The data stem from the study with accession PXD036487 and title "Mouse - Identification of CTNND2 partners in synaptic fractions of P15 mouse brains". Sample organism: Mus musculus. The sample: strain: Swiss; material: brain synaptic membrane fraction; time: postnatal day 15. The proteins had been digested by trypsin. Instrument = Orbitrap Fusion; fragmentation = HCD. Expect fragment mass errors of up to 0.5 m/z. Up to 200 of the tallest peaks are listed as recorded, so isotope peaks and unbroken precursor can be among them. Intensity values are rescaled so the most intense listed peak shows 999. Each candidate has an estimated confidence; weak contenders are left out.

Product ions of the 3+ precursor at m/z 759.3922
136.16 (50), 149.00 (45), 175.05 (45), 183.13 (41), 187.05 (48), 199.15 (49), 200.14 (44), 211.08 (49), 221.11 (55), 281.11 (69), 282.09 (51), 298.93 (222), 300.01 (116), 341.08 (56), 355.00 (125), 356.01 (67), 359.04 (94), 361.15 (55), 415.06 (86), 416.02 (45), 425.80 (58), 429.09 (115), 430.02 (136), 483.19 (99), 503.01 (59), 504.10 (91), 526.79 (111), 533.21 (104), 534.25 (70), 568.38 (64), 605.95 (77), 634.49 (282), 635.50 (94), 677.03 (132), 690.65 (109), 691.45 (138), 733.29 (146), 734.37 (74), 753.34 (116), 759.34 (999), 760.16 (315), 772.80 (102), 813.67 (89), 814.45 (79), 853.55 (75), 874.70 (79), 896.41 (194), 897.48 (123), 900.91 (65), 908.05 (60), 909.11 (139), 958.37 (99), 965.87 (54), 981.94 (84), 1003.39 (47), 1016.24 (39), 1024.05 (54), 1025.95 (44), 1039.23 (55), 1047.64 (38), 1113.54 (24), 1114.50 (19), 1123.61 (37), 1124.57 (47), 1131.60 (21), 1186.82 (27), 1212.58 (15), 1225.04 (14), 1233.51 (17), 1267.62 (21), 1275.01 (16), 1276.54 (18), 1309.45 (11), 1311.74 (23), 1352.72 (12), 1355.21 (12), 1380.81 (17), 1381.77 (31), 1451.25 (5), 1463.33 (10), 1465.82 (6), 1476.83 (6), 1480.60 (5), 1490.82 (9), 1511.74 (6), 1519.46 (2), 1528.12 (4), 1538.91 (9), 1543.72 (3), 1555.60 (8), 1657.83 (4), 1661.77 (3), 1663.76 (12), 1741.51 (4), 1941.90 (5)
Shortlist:
1) SNIRIHEDSTGGIYTVGVTTR [0.99]
Modified residues: none
Molecular formula: C96H158N30O34
Calculated mass: 2275.1557 Da
Error: -0.4 ppm
Matched intensity: 30%
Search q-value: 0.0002
Protein match: Kinesin-like protein KIF21A (Kif21a, Q9QXL2)
Position in protein: 173-193
Protein's organism: Mus musculus
Stretches of unproven order: S1-I3, R4-H6, T15-V16, V18-T20
Peak annotations:
  136.16 immonium Y
  175.05 y1
  361.15 b6^2
  425.80 b7^2
  483.19 b8^2
  526.79 b9^2
  533.21 y5
  568.38 b10-H2O^2
  605.95 b11^2
  634.49 b12^2
  690.65 b13^2
  733.29 y7
  734.37 y7 iso1
  753.34 precursor-H2O^3
  772.80 b14^2
  896.41 y8
  897.48 y8 iso1
  900.91 b17^2
  981.94 y18^2
  1123.61 y11
  1267.62 b12
  1311.74 y13
  1380.81 b13
  1543.72 b14
  1555.60 y15